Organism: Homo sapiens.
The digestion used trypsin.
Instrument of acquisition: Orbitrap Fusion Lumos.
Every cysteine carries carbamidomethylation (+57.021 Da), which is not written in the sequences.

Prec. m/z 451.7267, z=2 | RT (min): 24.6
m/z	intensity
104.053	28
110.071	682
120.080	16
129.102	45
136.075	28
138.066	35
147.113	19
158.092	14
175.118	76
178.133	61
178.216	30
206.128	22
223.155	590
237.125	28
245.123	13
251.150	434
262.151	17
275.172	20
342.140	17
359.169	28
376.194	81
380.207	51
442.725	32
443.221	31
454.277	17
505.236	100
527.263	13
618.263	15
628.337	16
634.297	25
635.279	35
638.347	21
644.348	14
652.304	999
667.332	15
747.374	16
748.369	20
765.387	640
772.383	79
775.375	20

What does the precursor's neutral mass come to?
Using (m/z − 1.00728) × 2, the mass is 901.439 Da.

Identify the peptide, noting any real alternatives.
HLFENSR, probability 99%

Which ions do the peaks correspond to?
110.071 [H immonium], 120.080 [F immonium], 158.092 [y1-NH3], 175.118 [y1], 223.155 [a2], 245.123 [y2-NH3], 251.150 [b2], 262.151 [y2], 359.169 [y3-NH3], 376.194 [y3], 380.207 [b3-H2O], 442.725 [precursor-H2O++], 505.236 [y4], 527.263 [b4], 634.297 [y5-H2O], 635.279 [y5-NH3], 652.304 [y5], 747.374 [y6-H2O], 765.387 [y6]

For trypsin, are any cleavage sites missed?
None were missed.